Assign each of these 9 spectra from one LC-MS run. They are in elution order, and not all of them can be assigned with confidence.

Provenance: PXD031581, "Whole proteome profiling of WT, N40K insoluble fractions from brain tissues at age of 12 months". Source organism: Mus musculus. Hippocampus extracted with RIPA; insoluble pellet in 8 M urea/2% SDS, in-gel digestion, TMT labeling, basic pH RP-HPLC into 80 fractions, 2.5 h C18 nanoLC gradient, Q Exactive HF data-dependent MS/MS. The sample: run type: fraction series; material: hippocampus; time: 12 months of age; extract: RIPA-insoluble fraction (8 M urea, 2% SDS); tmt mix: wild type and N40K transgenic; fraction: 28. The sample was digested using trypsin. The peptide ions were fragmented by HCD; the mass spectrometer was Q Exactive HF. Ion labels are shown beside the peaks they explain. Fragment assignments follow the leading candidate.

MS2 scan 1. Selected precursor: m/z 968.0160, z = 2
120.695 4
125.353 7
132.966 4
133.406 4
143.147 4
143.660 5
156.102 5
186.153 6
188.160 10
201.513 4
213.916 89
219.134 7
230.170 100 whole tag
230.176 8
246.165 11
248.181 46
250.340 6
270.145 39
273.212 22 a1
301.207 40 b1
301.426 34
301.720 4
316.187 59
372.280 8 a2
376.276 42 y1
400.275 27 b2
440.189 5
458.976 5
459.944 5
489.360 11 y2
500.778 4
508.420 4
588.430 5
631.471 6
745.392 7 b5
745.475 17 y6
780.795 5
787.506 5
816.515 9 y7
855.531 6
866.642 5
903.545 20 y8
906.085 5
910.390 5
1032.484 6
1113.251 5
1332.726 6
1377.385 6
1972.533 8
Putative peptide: [TMT6plex]-AVSEEGNDSAGGAALK[TMT6plex] picked at isotope +1
Estimated probability: 95%
Next best: [TMT6plex]-AVSEEGN[Deamidated]DSAGGAALK[TMT6plex] - 5%
Chemical formula: C75[13C]8H138N20[15N]2O30 | Cleavages seen: 8 of 15

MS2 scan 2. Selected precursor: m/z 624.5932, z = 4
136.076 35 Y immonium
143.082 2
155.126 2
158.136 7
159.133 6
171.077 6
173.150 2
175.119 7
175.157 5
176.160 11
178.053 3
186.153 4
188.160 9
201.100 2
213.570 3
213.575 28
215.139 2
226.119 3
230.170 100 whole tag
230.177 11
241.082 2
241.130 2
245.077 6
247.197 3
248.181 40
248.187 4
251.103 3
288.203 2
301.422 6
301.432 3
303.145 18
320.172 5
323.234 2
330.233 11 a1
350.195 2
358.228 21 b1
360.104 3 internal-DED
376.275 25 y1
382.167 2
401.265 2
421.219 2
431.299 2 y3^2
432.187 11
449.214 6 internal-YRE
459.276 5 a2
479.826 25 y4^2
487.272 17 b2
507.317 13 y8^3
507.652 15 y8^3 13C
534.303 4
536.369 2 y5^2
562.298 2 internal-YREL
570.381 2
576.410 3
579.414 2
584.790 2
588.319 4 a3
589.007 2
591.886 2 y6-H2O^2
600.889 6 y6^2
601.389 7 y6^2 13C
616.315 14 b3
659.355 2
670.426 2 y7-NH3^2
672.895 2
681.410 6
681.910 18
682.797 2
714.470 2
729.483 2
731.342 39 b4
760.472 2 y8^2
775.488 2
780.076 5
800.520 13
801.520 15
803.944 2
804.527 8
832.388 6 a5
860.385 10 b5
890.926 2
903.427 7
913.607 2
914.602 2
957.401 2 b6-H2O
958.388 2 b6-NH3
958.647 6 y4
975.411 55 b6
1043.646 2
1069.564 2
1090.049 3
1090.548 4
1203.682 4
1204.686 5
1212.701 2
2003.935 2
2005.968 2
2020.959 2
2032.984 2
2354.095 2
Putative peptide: [TMT6plex]-QEEDEDYRELPQK[TMT6plex]K[TMT6plex] picked at isotope +1
Estimated probability: 99%
Chemical formula: C100[13C]12H179N24[15N]3O36 | Cleavages seen: 11 of 13

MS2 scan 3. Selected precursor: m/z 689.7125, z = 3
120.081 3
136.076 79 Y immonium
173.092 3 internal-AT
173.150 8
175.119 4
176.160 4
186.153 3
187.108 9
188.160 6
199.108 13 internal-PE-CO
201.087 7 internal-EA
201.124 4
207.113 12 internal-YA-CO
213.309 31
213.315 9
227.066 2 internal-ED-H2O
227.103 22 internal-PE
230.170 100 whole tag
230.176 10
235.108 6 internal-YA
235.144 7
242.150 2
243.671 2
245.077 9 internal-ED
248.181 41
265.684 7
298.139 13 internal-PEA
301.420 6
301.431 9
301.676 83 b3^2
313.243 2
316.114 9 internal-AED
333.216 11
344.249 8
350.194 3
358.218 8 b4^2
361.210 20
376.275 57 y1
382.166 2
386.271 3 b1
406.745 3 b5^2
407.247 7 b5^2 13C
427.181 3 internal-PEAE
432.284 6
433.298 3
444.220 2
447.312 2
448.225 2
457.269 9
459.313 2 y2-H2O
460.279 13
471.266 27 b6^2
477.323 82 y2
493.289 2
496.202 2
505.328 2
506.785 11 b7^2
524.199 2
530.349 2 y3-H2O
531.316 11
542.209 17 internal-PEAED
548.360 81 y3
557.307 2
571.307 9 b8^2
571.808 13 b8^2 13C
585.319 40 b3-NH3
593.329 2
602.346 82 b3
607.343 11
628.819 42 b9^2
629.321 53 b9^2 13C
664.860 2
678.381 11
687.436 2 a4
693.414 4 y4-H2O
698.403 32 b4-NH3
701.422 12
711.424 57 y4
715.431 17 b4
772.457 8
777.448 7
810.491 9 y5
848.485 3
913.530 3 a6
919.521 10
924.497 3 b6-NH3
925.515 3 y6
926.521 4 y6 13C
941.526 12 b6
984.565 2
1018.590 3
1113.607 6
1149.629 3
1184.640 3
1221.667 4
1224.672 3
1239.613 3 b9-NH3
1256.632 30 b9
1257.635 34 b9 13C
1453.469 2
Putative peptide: [TMT6plex]-RTDIPEAEDVYATK[TMT6plex] picked at isotope +1
Estimated probability: 99%
Chemical formula: C85[13C]8H150N20[15N]2O30 | Cleavages seen: 12 of 13

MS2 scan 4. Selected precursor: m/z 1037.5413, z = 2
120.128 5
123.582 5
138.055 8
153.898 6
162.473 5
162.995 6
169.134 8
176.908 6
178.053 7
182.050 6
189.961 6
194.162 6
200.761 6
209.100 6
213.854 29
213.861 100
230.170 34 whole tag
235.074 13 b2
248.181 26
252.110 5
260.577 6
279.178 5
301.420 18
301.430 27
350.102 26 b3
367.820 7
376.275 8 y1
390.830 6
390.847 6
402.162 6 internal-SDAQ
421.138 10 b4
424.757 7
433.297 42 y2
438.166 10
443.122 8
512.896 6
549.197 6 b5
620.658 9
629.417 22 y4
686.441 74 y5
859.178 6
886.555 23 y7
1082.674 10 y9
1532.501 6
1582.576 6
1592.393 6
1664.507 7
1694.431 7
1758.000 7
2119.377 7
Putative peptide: M[Oxidation]SDAQVQTDPVSIGPVGK[TMT6plex]
Estimated probability: 99%
Chemical formula: C85[13C]4H149N22[15N]O31S | Cleavages seen: 10 of 17

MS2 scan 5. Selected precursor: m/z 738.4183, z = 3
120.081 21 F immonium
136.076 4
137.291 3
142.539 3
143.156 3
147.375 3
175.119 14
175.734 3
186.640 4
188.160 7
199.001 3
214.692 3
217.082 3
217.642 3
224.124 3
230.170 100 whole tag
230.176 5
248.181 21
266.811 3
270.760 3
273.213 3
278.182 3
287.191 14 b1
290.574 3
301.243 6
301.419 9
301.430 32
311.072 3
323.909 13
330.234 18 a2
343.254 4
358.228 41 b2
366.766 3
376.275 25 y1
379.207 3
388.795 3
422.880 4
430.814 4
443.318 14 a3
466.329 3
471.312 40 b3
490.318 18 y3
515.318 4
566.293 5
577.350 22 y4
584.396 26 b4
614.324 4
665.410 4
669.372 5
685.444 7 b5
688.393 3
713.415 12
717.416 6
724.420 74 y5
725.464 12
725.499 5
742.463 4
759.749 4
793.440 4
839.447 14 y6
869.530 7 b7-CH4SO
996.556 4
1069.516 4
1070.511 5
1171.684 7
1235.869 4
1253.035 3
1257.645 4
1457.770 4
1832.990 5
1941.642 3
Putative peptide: [TMT6plex]-GAILTTM[Oxidation]LATRN[Deamidated]FSGGK[TMT6plex]
Estimated probability: 90%
Chemical formula: C91[13C]8H167N23[15N]2O29S | Cleavages seen: 10 of 16

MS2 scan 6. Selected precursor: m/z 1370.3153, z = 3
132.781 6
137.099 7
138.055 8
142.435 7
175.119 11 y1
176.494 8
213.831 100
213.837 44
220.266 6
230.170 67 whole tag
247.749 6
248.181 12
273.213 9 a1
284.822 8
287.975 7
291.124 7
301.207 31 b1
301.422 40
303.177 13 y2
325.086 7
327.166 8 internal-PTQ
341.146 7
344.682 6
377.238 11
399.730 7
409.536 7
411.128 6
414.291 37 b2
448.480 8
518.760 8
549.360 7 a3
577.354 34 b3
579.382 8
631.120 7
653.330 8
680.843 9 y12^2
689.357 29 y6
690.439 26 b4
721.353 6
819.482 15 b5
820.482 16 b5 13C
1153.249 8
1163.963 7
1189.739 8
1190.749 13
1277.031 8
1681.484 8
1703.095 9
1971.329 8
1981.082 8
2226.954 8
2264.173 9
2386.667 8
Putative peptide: [TMT6plex]-ALYLEPSDGVSPTQETGEAQSQDDERSALDVASEQR picked at isotope +1
Estimated probability: 30%
Next best: [TMT6plex]-ALYLEPSDGVSPTQETGEAQSQ[Deamidated]DDERSALDVASEQR - 20%; [TMT6plex]-ALYLEPSDGVSPTQ[Deamidated]ETGEAQSQDDERSALDVASEQR - 20%; [TMT6plex]-ALYLEPSDGVSPTQETGEAQ[Deamidated]SQDDERSALDVASEQR - 20%

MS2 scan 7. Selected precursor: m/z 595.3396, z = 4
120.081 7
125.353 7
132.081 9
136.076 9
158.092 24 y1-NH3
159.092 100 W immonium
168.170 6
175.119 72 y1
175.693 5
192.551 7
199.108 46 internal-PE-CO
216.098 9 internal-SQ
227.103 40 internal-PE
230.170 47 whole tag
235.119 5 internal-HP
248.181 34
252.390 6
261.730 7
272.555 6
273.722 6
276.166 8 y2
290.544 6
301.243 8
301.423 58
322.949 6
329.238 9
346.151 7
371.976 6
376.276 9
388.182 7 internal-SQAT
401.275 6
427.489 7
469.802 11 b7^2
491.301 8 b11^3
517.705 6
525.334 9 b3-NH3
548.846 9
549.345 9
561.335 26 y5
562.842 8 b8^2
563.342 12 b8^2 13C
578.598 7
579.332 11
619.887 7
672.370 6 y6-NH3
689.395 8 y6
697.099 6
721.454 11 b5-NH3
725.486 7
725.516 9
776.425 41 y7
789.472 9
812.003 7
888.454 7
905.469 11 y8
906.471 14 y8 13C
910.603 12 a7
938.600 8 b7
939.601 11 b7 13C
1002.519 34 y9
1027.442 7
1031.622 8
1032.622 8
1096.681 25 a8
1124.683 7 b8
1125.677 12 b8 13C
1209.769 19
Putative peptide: [TMT6plex]-GRVPVLSWIHPESQATITR picked at isotope +2
Estimated probability: 99%
Chemical formula: C104[13C]4H175N30[15N]O29 | Cleavages seen: 9 of 18

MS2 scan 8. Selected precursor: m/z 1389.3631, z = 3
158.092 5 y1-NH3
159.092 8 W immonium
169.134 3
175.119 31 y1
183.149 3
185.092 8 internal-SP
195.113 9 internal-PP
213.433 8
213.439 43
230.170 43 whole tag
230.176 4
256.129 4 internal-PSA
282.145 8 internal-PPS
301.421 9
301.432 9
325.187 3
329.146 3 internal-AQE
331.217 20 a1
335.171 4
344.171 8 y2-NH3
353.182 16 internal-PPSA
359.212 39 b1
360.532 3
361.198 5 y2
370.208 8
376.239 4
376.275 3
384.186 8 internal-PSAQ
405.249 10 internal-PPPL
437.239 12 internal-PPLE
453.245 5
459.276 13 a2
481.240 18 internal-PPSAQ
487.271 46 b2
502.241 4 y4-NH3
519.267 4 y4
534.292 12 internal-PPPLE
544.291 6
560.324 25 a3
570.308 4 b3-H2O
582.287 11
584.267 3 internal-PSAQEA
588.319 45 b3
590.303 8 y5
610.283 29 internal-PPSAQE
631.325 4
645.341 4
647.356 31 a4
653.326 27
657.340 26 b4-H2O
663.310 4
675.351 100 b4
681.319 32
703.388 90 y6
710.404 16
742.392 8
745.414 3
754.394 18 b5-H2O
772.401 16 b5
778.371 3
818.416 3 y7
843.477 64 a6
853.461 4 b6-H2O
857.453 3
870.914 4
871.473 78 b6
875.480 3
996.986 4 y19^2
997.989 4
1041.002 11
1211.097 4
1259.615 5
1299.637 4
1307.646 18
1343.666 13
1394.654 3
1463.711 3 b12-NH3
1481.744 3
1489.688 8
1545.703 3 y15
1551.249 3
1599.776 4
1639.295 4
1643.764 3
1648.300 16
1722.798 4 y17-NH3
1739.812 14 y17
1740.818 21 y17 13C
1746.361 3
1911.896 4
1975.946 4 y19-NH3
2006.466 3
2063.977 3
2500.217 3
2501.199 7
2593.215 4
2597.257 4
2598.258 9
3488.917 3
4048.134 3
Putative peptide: [TMT6plex]-EQTSPVPPSAQEAPPPLESPRPPGPPATSGC[Carbamidomethyl]DLAGTWR picked at isotope +2
Estimated probability: 80%
Next best: [TMT6plex]-EQTSPVPPSAQ[Deamidated]EAPPPLESPRPPGPPATSGC[Carbamidomethyl]DLAGTWR picked at isotope +1 - 10%

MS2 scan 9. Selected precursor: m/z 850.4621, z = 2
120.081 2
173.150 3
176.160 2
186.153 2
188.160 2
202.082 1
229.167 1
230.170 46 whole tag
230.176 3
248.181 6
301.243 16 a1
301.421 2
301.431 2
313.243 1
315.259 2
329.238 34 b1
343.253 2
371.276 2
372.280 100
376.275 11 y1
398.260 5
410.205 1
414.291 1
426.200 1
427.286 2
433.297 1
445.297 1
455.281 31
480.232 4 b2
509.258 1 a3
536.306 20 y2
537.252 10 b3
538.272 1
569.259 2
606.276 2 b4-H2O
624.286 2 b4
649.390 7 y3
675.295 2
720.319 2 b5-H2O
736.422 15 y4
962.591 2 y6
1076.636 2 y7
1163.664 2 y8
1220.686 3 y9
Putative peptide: [TMT6plex]-VC[Trioxidation]GSNLLSIC[Carbamidomethyl]K[TMT6plex]
Estimated probability: 90%
Chemical formula: C65[13C]8H128N16[15N]2O23S2 | Cleavages seen: 9 of 10